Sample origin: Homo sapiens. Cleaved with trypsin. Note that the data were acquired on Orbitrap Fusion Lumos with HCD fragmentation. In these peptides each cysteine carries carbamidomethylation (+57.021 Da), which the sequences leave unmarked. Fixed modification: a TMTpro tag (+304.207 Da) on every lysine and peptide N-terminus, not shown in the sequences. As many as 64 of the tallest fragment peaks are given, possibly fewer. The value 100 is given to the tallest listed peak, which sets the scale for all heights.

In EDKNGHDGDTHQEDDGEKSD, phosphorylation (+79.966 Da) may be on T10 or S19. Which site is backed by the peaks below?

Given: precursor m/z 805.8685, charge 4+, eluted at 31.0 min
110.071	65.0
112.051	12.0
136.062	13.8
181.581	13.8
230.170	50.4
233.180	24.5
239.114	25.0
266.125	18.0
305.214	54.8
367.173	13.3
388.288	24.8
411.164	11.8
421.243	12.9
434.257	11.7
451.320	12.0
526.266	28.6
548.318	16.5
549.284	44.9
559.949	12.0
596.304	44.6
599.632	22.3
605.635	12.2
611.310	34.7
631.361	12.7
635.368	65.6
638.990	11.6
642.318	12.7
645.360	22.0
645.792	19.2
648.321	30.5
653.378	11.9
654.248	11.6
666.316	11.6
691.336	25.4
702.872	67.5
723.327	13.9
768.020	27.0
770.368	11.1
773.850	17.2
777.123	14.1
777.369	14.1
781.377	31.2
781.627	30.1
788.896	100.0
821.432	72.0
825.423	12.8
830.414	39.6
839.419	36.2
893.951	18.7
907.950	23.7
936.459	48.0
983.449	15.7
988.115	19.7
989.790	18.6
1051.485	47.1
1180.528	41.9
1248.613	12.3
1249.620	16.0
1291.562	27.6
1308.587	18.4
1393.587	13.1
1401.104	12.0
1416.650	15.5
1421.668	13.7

The residue carrying it is S19: EDKNGHDGDTHQEDDGEKS[Phospho]D. The observation of b12³⁺ at 648.321, b15³⁺ at 768.020 and b10²⁺ at 839.419 is consistent with S19 and inconsistent with T10.

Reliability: 99%
Ions assigned: y3²⁺ +KS[Phospho]D = 367.173, b1 +E = 434.257, b2 +D = 549.284, b4²⁺ +KN = 548.318, b6²⁺ +GH = 645.360, b7²⁺ +D = 702.872, b9²⁺ +GD = 788.896, b9³⁺ = 526.266, b10²⁺ +T = 839.419, b10³⁺ = 559.949, b11²⁺ +H = 907.950, b11³⁺ = 605.635, b12³⁺ +Q = 648.321, b13³⁺ +E = 691.336, b15³⁺ +DD = 768.020, y3-H3PO4 = 635.368, y5-H3PO4 = 821.432, y6-H3PO4 = 936.459, y7-H3PO4 = 1051.485, y8-H3PO4 = 1180.528, y9-H3PO4 = 1308.587, y10-H3PO4²⁺ = 723.327, y11-H3PO4²⁺ = 773.850, b10-H2O²⁺ = 830.414, precursor-H3PO4⁴⁺ = 781.377, TH internal = 239.114, HQ internal = 266.125, GDTH internal = 411.164, immonium H = 110.071, intact tag = 305.214, precursor-H3PO4⁴⁺ 13C = 781.627